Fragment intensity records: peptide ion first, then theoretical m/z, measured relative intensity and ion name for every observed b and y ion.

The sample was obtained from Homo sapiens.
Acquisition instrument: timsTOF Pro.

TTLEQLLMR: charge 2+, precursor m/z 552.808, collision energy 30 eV
```text
203.103 | 28 <b2>
306.159 | 57 <y2>
419.243 | 47 <y3>
445.229 | 46 <b4>
532.328 | 43 <y4>
660.386 | 100 <y5>
686.372 | 24 <b6>
789.429 | 90 <y6>
902.513 | 38 <y7>
1003.560 | 8 <y8>
```

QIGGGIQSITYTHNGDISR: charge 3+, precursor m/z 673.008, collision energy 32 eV
```text
299.171 | 71 <b3>
375.235 | 55 <y3>
399.696 | 50 <y7(2+)>
450.220 | 72 <y8(2+)>
490.262 | 46 <y4>
526.298 | 55 <b6>
547.283 | 37 <y5>
582.276 | 70 <y10(2+)>
661.326 | 73 <y6>
682.334 | 67 <y12(2+)>
746.363 | 55 <y13(2+)>
798.385 | 47 <y7>
821.895 | 61 <b16(2+)>
831.416 | 81 <y15(2+)>
888.437 | 100 <y17(2+)>
899.433 | 73 <y8>
955.521 | 29 <b10>
1062.496 | 67 <y9>
1163.544 | 41 <y10>
1363.660 | 6 <y12>
```

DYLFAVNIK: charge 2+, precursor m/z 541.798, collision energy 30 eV
```text
260.197 | 22 <y2>
279.098 | 54 <b2>
374.240 | 65 <y3>
392.182 | 21 <b3>
473.308 | 44 <y4>
539.250 | 19 <b4>
544.345 | 81 <y5>
691.414 | 100 <y6>
709.356 | 9 <b6>
804.498 | 49 <y7>
```

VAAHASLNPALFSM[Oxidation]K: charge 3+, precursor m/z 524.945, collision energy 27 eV
```text
379.209 | 28 <b4>
381.180 | 27 <y3>
405.215 | 30 <y7(2+)>
431.233 | 33 <b9(2+)>
450.246 | 34 <b5>
462.236 | 21 <y8(2+)>
523.293 | 28 <b11(2+)>
528.249 | 56 <y4>
537.278 | 47 <b6>
641.333 | 70 <y5>
650.362 | 63 <b7>
666.342 | 29 <y12(2+)>
712.370 | 46 <y6>
764.405 | 100 <b8>
809.423 | 31 <y7>
923.466 | 10 <y8>
932.495 | 18 <b10>
1045.579 | 20 <b11>
```

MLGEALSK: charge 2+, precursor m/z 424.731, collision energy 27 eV
```text
234.145 | 55 <y2>
245.132 | 77 <b2>
347.229 | 14 <y3>
418.266 | 72 <y4>
547.309 | 69 <y5>
604.330 | 100 <y6>
717.414 | 38 <y7>
```

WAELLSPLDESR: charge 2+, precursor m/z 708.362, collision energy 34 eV
```text
258.124 | 18 <b2>
262.151 | 12 <y2>
387.166 | 56 <b3>
391.194 | 52 <y3>
500.250 | 24 <b4>
506.221 | 14 <y4>
613.334 | 16 <b5>
619.305 | 26 <y5>
700.366 | 20 <b6>
716.357 | 70 <y6>
803.389 | 100 <y7>
916.473 | 55 <y8>
1025.530 | 13 <b9>
1029.557 | 32 <y9>
1158.600 | 17 <y10>
1229.637 | 12 <y11>
```

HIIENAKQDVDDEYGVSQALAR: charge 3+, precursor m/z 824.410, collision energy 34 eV
```text
251.150 | 83 <b2>
359.240 | 32 <y3>
364.234 | 63 <b3>
430.277 | 45 <y4>
467.759 | 49 <b8(2+)>
493.277 | 77 <b4>
525.272 | 33 <b9(2+)>
558.336 | 34 <y5>
574.807 | 45 <b10(2+)>
604.799 | 31 <y11(2+)>
607.320 | 59 <b5>
632.320 | 33 <b11(2+)>
645.368 | 100 <y6>
662.312 | 51 <y12(2+)>
678.357 | 37 <b6>
689.833 | 68 <b12(2+)>
711.847 | 41 <y13(2+)>
744.436 | 33 <y7>
754.355 | 59 <b13(2+)>
801.458 | 59 <y8>
806.452 | 26 <b7>
833.389 | 74 <y15(2+)>
835.886 | 75 <b14(2+)>
864.397 | 33 <b15(2+)>
897.437 | 34 <y16(2+)>
913.931 | 45 <b16(2+)>
934.510 | 31 <b8>
957.447 | 55 <b17(2+)>
964.521 | 31 <y9>
989.977 | 50 <y18(2+)>
1021.477 | 45 <b18(2+)>
1049.537 | 63 <b9>
1054.498 | 32 <y19(2+)>
1093.564 | 33 <y10>
1111.040 | 41 <y20(2+)>
1149.056 | 45 <b21(2+)>
1167.582 | 28 <y21(2+)>
1323.618 | 31 <y12>
1422.686 | 20 <y13>
```

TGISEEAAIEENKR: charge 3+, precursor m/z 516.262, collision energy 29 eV
```text
417.257 | 49 <y3>
430.235 | 55 <y7(2+)>
530.275 | 61 <y9(2+)>
546.299 | 31 <y4>
638.312 | 44 <y11(2+)>
675.342 | 100 <y5>
688.315 | 36 <b7>
694.854 | 44 <y12(2+)>
788.426 | 58 <y6>
859.463 | 65 <y7>
930.500 | 58 <y8>
1059.543 | 47 <y9>
1188.585 | 55 <y10>
```

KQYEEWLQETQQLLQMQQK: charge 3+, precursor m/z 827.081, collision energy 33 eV
```text
275.171 | 67 <y2>
403.230 | 74 <y3>
420.224 | 72 <b3>
534.270 | 93 <y4>
623.335 | 38 <y10(2+)>
662.329 | 23 <y5>
668.314 | 61 <b10(2+)>
678.309 | 53 <b5>
775.413 | 38 <y6>
796.373 | 61 <b12(2+)>
852.915 | 73 <b13(2+)>
864.389 | 28 <b6>
888.497 | 100 <y7>
909.457 | 90 <b14(2+)>
1016.556 | 48 <y8>
1234.574 | 30 <b9>
```

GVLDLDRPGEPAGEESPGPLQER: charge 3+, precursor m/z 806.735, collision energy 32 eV
```text
385.208 | 68 <b4>
398.719 | 92 <y7(2+)>
432.220 | 29 <y3>
442.235 | 92 <y8(2+)>
571.278 | 100 <y10(2+)>
575.299 | 85 <b11(2+)>
599.789 | 63 <y11(2+)>
613.319 | 45 <b6>
642.357 | 30 <y5>
683.833 | 61 <y13(2+)>
699.378 | 25 <y6>
703.849 | 17 <b14(2+)>
769.420 | 35 <b7>
796.431 | 32 <y7>
811.886 | 62 <b16(2+)>
883.463 | 37 <y8>
903.442 | 12 <y17(2+)>
1012.506 | 23 <y9>
1131.553 | 35 <y21(2+)>
```

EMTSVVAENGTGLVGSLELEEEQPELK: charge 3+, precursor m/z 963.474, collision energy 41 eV
```text
260.197 | 56 <y2>
362.138 | 37 <b3>
389.239 | 51 <y3>
449.170 | 30 <b4>
486.292 | 100 <y4>
501.243 | 46 <y8(2+)>
548.238 | 15 <b5>
614.351 | 47 <y5>
647.307 | 88 <b6>
718.344 | 32 <b7>
743.393 | 30 <y6>
800.409 | 42 <y14(2+)>
847.387 | 34 <b8>
872.436 | 31 <y7>
964.497 | 31 <y18(2+)>
1001.479 | 37 <y8>
1018.451 | 25 <b10>
1114.563 | 19 <y9>
1119.499 | 38 <b11>
1121.558 | 39 <y21(2+)>
1243.605 | 30 <y10>
1289.604 | 36 <b13>
1356.689 | 32 <y11>
1445.694 | 57 <b15>
```